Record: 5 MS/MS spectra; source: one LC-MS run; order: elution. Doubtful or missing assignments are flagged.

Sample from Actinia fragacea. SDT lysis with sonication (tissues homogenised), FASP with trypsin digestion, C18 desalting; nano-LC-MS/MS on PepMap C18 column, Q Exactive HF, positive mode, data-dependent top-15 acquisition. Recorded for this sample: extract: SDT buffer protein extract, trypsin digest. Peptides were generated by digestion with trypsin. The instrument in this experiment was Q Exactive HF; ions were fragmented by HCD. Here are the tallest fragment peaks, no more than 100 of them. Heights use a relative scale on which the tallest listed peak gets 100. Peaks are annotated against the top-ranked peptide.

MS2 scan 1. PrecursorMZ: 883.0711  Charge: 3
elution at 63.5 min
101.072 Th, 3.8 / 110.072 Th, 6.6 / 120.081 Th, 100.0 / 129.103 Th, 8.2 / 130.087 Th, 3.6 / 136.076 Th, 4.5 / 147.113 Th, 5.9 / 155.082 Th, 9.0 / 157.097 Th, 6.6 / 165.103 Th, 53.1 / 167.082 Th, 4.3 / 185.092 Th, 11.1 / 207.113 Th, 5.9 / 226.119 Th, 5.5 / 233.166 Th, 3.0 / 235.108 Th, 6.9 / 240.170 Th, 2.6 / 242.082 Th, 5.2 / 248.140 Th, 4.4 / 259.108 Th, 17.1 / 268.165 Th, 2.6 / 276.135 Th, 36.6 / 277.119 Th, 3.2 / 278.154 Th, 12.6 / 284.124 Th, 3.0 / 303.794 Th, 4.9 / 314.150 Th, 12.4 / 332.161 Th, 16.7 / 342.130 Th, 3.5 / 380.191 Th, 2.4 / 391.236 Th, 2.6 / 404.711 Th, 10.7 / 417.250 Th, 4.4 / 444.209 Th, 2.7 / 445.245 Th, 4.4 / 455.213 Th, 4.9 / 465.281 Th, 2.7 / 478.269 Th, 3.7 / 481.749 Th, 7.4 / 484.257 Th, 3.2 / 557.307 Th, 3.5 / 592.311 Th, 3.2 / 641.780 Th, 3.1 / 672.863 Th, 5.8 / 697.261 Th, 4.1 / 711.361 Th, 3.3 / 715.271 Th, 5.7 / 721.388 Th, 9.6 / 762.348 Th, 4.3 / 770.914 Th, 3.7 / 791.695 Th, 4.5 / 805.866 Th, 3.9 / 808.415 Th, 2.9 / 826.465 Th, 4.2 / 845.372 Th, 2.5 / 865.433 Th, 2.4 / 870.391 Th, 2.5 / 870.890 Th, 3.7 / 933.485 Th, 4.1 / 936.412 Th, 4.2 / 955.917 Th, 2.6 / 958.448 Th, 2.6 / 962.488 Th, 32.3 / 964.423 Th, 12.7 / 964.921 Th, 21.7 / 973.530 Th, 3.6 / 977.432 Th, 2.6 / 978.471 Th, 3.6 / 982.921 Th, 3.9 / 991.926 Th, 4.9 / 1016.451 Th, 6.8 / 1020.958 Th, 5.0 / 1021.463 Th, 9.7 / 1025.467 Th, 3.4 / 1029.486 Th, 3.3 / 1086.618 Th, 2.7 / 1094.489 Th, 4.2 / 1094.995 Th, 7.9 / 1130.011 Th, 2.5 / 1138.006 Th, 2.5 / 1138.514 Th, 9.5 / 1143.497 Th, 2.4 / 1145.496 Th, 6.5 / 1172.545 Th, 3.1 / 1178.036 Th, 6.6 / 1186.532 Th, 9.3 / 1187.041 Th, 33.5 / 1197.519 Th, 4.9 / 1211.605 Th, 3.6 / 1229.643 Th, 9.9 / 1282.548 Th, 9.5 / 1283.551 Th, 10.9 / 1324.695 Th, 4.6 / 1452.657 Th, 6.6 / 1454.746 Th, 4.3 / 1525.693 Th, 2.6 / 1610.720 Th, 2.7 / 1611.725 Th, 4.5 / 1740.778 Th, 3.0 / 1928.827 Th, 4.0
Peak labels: 147.113: y1, 278.154: y2, 391.236: y3, 478.269: y4, 592.311: y5, 1016.451: y8, 1145.496: y9, 1282.548: y10, 641.780: y10++, 1452.657: y12, 762.348: y13++, 1610.720: y14, 805.866: y14++, 870.391: y15++, 964.423: y17++, 1020.958: y18++, 1094.489: y19++, 1138.006: y20++, 1186.532: y21++, 276.135: b2, 129.103: y1-H2O, 130.087: y1-NH3, 955.917: y17-NH3++, 1178.036: y21-NH3++, 259.108: b2-NH3, 248.140: a2, 314.150: int. PSF-H2O, 332.161: int. PSF, 380.191: int. IHE, 445.245: int. PSFL, 101.072: imm(Q), 110.072: imm(H), 120.081: imm(F), 136.076: imm(Y), 870.890: y15++ 13C, 964.921: y17++ 13C, 1021.463: y18++ 13C, 1094.995: y19++ 13C, 1283.551: y10 13C, 1611.725: y14 13C
Peptide candidates:
#1 FQPSFLGMESAGIHETC[+57.0215]YNSIMK, 99%
Formula: C116H175N29O36S3
Precursor mass error: -0.1 ppm
Cleavage: one end was not made by the enzyme

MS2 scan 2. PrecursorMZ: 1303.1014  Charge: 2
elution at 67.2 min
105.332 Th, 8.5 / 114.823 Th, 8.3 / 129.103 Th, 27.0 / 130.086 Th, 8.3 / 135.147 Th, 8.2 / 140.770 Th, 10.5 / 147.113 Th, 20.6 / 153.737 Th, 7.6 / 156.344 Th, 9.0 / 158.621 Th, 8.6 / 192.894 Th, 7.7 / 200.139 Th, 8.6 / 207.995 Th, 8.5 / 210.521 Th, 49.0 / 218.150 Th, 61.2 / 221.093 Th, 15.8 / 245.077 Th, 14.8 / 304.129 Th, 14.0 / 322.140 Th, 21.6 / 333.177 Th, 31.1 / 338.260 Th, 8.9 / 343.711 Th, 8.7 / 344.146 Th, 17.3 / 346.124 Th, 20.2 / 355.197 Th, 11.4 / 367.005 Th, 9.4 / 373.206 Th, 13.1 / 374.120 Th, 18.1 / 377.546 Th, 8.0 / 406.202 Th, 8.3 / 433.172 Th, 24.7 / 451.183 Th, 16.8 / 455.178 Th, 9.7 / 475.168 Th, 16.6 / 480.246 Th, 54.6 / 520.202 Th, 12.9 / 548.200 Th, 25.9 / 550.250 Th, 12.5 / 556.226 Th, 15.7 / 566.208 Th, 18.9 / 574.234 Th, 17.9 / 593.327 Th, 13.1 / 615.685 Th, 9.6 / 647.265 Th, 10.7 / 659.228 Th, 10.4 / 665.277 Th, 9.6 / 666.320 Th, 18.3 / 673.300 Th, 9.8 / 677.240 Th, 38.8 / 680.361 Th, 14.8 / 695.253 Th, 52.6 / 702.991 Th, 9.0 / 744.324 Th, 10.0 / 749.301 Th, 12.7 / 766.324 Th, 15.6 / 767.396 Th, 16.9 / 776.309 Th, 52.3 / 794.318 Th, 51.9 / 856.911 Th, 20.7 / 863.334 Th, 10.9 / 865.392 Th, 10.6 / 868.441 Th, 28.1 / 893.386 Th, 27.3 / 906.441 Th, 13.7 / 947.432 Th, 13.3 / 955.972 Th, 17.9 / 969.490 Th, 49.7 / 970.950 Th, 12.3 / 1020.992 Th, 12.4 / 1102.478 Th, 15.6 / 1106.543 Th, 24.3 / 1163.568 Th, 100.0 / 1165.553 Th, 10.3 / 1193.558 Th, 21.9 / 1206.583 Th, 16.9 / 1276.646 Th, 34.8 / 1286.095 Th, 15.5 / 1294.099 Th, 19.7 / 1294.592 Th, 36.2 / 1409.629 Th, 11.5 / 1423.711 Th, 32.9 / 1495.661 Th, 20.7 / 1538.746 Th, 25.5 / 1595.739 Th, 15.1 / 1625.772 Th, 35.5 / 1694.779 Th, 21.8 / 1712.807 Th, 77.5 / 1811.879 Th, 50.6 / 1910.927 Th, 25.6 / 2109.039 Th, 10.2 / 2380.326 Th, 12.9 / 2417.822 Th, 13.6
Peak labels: 147.113: y1, 218.150: y2, 333.177: y3, 480.246: y4, 593.327: y5, 680.361: y6, 767.396: y7, 868.441: y8, 969.490: y9, 1106.543: y10, 1163.568: y11, 1276.646: y12, 1423.711: y13, 1538.746: y14, 1625.772: y15, 1712.807: y16, 856.911: y16++, 1811.879: y17, 906.441: y17++, 1910.927: y18, 955.972: y18++, 221.093: b2, 322.140: b3, 451.183: b4, 566.208: b5, 695.253: b6, 794.318: b7, 893.386: b8, 129.103: y1-H2O, 130.086: y1-NH3, 200.139: y2-H2O, 1694.779: y16-H2O, 304.129: b3-H2O, 433.172: b4-H2O, 548.200: b5-H2O, 677.240: b6-H2O, 776.309: b7-H2O, 766.324: a7, 865.392: a8, 1294.099: p-H2O++, 1294.592: p-NH3++, 245.077: int. ED, 344.146: int. DEV, 346.124: int. TED, 373.206: int. VVSS, 374.120: int. EDE, 475.168: int. TEDE
Peptide candidates:
#1 GYTEDEVVSSDFIGHTTSSIFDAK, 99%
Formula: C114H169N27O43
Precursor mass error: +0.6 ppm
Cleavage: one end was not made by the enzyme

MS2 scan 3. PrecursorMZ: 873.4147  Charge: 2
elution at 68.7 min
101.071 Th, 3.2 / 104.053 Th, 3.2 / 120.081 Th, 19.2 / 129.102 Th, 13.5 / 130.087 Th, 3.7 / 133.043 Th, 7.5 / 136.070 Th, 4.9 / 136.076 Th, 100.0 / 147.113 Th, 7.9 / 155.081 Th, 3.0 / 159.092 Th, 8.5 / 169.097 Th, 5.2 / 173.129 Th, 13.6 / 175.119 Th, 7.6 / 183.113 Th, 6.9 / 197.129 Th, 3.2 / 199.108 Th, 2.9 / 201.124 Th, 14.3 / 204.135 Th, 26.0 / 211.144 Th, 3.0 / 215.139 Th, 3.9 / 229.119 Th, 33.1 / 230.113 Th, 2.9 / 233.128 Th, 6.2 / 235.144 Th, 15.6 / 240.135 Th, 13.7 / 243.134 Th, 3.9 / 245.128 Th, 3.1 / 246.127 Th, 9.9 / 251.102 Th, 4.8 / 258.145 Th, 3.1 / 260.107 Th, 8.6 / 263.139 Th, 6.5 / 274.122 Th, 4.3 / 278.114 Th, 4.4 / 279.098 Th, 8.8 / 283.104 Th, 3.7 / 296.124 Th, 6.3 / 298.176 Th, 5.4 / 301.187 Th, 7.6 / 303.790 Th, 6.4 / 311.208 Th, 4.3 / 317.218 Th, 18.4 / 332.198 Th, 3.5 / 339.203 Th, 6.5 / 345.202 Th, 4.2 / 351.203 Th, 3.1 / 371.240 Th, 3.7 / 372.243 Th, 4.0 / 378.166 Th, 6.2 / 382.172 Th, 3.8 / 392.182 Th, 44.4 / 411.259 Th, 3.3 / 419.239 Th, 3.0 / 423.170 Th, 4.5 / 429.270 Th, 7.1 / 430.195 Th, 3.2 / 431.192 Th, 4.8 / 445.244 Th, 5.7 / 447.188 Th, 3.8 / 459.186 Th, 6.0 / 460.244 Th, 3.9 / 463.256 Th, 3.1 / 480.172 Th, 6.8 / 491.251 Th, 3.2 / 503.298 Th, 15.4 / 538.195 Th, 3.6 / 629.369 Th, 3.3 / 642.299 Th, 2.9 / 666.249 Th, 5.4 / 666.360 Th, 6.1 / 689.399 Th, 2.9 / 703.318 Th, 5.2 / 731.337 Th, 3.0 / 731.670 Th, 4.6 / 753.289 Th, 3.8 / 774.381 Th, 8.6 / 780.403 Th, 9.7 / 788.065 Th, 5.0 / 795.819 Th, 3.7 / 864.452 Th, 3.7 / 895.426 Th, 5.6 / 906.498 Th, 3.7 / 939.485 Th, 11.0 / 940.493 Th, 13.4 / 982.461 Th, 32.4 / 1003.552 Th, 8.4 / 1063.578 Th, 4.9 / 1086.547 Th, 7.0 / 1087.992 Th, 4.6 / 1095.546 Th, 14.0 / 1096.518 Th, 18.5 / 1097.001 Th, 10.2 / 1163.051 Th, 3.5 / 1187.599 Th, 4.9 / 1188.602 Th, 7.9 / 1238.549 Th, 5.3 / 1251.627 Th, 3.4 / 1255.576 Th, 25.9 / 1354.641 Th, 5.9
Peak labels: 147.113: y1, 204.135: y2, 317.218: y3, 503.298: y4, 666.360: y5, 780.403: y6, 895.426: y7, 982.461: y8, 1095.546: y9, 1255.576: y10, 1354.641: y11, 229.119: b2, 392.182: b3, 491.251: b4, 129.102: y1-H2O, 130.087: y1-NH3, 1238.549: y10-NH3, 201.124: a2, 463.256: a4, 235.144: int. YV-CO, 246.127: int. C[+57.0215]I-CO, 251.102: int. DY-CO, 260.107: int. VC[+57.0215], 263.139: int. YV, 274.122: int. C[+57.0215]I, 278.114: int. NY, 279.098: int. DY, 378.166: int. DYV, 423.170: int. YVC[+57.0215], 430.195: int. ISDN, 480.172: int. SDNY, 538.195: int. DYVC[+57.0215], 133.043: imm(C(cam)), 136.076: imm(Y), 159.092: imm(W)
Peptide candidates:
#1 IDYVC[+57.0215]ISDNYWLGK, 99%
Formula: C80H116N18O24S
Precursor mass error: +1.0 ppm
Cleavage: one end was not made by the enzyme

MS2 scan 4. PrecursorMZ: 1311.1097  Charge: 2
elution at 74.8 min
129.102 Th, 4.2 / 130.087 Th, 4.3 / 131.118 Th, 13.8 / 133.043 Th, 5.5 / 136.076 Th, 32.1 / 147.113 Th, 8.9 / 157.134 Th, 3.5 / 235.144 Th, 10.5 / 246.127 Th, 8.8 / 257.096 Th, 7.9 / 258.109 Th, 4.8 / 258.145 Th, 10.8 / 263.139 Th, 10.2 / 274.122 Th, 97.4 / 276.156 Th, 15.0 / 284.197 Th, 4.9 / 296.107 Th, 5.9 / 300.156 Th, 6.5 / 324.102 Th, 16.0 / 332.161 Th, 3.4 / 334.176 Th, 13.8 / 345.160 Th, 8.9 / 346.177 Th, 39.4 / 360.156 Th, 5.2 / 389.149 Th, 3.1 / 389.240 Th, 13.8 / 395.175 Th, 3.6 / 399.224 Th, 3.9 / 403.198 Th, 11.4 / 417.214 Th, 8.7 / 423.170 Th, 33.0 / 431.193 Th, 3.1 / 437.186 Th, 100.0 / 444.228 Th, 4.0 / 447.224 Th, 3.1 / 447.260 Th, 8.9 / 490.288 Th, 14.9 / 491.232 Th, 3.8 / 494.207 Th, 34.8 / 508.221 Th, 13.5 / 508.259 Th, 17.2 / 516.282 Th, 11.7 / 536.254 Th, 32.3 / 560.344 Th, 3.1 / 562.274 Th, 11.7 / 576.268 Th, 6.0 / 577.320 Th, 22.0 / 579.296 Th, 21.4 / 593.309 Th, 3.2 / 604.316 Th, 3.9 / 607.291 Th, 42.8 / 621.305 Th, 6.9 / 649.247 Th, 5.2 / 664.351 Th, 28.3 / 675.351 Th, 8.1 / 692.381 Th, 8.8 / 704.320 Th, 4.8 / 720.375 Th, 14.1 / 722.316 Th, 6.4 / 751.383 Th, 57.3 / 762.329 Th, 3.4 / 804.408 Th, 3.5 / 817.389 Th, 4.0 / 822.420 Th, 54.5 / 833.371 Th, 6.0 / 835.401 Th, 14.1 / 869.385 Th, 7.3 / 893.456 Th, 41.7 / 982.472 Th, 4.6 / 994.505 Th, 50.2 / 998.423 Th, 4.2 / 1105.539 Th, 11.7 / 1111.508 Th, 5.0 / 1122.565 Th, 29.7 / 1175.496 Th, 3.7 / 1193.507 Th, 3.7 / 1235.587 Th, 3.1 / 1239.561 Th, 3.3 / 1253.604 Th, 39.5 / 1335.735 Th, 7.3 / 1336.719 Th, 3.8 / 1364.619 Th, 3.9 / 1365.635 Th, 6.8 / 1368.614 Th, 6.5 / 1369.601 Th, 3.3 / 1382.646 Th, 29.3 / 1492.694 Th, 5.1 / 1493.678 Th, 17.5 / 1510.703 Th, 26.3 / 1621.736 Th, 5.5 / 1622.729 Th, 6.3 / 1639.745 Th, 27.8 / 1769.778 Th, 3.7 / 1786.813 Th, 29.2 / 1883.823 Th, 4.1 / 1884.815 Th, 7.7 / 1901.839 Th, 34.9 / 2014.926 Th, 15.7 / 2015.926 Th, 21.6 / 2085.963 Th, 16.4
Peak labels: none made
Peptide candidates: no reliable match

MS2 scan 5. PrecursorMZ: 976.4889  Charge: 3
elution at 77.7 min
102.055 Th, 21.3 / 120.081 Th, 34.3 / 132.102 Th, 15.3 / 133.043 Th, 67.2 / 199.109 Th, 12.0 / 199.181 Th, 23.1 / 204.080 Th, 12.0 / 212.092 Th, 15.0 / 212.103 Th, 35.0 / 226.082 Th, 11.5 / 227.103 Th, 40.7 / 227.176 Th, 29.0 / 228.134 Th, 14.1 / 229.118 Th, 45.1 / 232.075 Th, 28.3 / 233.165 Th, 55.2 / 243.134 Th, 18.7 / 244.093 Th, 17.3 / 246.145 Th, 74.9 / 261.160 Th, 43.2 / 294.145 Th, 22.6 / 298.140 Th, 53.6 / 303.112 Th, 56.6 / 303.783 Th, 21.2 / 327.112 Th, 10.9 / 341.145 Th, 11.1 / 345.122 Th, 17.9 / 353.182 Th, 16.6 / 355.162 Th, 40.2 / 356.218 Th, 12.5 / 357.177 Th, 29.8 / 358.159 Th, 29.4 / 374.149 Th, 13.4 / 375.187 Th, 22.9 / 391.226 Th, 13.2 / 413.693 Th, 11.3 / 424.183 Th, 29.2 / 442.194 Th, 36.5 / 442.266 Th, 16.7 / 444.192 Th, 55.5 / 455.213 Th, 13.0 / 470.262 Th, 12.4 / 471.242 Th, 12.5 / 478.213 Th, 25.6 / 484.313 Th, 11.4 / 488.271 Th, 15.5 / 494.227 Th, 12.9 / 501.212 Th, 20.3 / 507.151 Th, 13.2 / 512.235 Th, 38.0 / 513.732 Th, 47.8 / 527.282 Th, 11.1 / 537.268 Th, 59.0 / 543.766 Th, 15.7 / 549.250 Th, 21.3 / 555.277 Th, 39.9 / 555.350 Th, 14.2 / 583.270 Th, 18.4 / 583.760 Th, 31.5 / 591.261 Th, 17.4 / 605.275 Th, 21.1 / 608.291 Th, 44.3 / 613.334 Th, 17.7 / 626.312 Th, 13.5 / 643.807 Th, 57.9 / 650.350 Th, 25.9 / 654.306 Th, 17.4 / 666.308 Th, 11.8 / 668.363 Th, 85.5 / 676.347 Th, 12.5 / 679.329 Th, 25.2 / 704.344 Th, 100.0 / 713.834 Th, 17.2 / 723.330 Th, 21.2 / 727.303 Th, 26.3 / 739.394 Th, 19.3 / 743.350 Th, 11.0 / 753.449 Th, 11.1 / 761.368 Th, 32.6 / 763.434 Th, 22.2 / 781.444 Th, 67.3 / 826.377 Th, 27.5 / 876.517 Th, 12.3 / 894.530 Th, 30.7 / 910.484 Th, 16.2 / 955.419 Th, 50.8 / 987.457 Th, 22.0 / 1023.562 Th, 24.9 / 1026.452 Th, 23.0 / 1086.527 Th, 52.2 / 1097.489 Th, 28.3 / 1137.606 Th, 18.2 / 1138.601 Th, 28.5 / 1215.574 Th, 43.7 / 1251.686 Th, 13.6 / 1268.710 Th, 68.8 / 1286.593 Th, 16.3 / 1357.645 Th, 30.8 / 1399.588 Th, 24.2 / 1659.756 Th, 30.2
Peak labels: 132.102: y1, 246.145: y2, 375.187: y3, 488.271: y4, 1268.710: y12, 261.160: b2, 605.275: b5, 704.344: b6, 761.368: b7, 987.457: b9, 1086.527: b10, 1215.574: b11, 1357.645: b13, 1659.756: b16, 228.134: y2-H2O, 229.118: y2-NH3, 357.177: y3-H2O, 358.159: y3-NH3, 470.262: y4-H2O, 471.242: y4-NH3, 1251.686: y12-NH3, 743.350: b7-H2O, 233.165: a2, 676.347: a6, 298.140: int. APE, 303.112: int. AAC[+57.0215], 327.112: int. PSC[+57.0215]-H2O, 345.122: int. PSC[+57.0215], 355.162: int. PEAG, 356.218: int. LLE, 374.149: int. AAC[+57.0215]A, 442.194: int. PEAGS, 444.192: int. PSC[+57.0215]V, 455.213: int. PEVE, 501.212: int. PSC[+57.0215]VG, 555.277: int. PEAGSI, 102.055: imm(E), 120.081: imm(F), 133.043: imm(C(cam))
Peptide candidates:
#1 FLPSC[+57.0215]VGPEVEAAC[+57.0215]AAPEAGSIILLENL, 99%
Formula: C129H207N31O42S2
Precursor mass error: -0.3 ppm
Cleavage: one end was not made by the enzyme